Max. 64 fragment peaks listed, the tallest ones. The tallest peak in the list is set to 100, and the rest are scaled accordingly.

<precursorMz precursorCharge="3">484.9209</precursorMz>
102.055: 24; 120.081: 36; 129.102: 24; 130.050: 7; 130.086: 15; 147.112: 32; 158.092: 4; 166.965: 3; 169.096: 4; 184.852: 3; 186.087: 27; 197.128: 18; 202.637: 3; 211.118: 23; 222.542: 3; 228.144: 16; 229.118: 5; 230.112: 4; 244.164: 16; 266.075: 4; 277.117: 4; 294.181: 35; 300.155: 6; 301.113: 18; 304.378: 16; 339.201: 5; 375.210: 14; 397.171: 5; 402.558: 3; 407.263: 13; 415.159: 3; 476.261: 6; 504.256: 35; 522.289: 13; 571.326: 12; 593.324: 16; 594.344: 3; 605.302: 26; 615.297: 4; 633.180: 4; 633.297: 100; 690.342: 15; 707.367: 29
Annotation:
147.112 y(1)
294.181 y(2)
407.263 y(3)
522.289 y(4)
593.324 y(5)
707.367 y(6)
228.144 b(2)
375.210 b(3)
504.256 b(4)
633.297 b(5)
129.102 y(1)-H2O
130.086 y(1)-NH3
690.342 y(6)-NH3
211.118 b(2)-NH3
476.261 a(4)
605.302 a(5)
158.092 int NA-CO
186.087 int NA
229.118 int DL
277.117 int FE
300.155 int ADL
301.113 int NAD
102.055 imm E
120.081 imm F
Peptide matches:
1) ARFEEINADLFK, 99%
Matched intensity: 82%
Bond coverage: 10 of 11
Residues whose order the peaks leave open: A1-R2

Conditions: The sample is from Prorocentrum donghaiense. Recorded for this sample: material: cells (field phytoplankton); setting: coastal sea, dinoflagellate bloom area; extract: tryptic peptides, high-pH reversed-phase fraction. Enzymatic digestion was performed using trypsin. Run on Q Exactive HF, fragmented with HCD.